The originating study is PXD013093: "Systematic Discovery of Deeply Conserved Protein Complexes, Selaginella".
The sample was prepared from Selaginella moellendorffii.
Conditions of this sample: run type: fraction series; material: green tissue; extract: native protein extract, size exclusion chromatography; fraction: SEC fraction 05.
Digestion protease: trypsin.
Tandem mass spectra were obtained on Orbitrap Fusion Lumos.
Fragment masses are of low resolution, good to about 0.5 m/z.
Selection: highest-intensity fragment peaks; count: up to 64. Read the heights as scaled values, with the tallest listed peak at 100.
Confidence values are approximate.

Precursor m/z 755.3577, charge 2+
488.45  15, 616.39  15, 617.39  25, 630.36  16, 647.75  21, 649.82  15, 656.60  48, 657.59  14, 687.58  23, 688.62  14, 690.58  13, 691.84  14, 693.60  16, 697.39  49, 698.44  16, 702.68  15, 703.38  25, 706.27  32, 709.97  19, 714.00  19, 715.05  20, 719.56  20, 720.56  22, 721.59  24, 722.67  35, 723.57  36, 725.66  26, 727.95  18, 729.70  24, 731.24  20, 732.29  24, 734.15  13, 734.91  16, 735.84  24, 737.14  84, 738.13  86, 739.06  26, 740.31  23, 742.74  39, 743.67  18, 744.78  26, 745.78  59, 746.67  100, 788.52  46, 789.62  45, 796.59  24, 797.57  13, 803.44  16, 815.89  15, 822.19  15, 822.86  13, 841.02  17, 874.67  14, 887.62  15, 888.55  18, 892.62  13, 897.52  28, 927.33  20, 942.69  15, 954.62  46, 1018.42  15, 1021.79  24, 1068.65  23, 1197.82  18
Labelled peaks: 697.39 y5, 897.52 y7 +TV, 954.62 y8 +G, 1068.65 y9 +N, 1197.82 y10 +E, 656.60 y11²⁺ +N, 706.27 y12²⁺ +V, 796.59 y6 or b8-NH3, 746.67 prec-H2O²⁺, 698.44 y5 isotope
Proposed peptide: VVNENGTVM(+15.99)M(+15.99)DLR
ID confidence: very high
Molecular formula: C60H104N18O23S2
Theoretical neutral mass: 1508.6963 Da
Precursor mass error: +3.0 ppm
Matched intensity: 23%
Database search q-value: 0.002
Precursor neutral mass: 1508.701 Da
Stretches of unproven order: T7-V8, M9-R13